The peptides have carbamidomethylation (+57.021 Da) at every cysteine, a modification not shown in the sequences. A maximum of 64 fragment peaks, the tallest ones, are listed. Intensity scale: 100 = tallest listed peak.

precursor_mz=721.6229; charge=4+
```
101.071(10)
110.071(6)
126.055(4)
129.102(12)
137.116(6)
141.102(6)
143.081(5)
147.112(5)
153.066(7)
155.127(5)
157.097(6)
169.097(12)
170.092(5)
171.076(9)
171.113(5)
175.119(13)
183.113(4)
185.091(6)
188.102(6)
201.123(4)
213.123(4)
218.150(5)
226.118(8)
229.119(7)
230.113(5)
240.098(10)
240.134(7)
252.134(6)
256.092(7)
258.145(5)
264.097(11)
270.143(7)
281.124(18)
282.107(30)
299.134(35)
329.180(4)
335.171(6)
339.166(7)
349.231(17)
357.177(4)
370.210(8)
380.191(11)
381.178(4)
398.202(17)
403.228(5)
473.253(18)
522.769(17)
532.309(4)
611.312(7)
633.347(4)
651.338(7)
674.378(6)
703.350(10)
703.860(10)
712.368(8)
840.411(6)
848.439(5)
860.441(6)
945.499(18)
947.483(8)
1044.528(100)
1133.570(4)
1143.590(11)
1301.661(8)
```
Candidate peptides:
1. KQEGPATQVDSAVGTLPATSPQSTSVQAK: 0.90
Elemental formula: C121H203N35O46 | Calculated mass: 2882.4621 Da | Precursor mass error: +0.1 ppm | Matched intensity: 31% | Bonds covered: 11 of 28 | Protein's organism: Homo sapiens | Precursor neutral mass: 2882.462 Da | Order not fixed by the main ion series: K1-A6, V9-L16, P17-A18, T19-S20, Q22-S23, S25-Q27
Marked peaks: Imm-Q (101.071); y(1)-H2O+ (129.102); y(1)+ (147.112); b(3)-NH3++ (185.091); y(2)-NH3+ (201.123); y(2)+ (218.150); internal GPA (226.118); b(2)-NH3+ (240.134); internal PAT-H2O (252.134); y(5)-NH3++ (258.145); internal PAT (270.143); y(3)-NH3+ (329.180); internal PATS (357.177); internal PATQ (398.202); y(9)++ (473.253); y(5)+ (532.309); b(6)+ (611.312); y(6)+ (633.347); y(13)++ (651.338); y(7)-NH3+ (703.350); b(7)+ (712.368); b(8)+ (840.411); y(8)+ (848.439); y(9)+ (945.499); y(11)+ (1133.570); y(13)+ (1301.661)

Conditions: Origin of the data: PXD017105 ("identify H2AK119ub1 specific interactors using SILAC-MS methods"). Organism(s): Homo sapiens. The sample: strain: HEK293T; material: nuclear extract pull-down; extract: mononucleosome pull-down, in-gel digest; bait: H2AK119ub1 mononucleosome and unmodified H2A mononucleosome mixed. Digestion was done with trypsin. Which instrument and fragmentation? Q Exactive and HCD.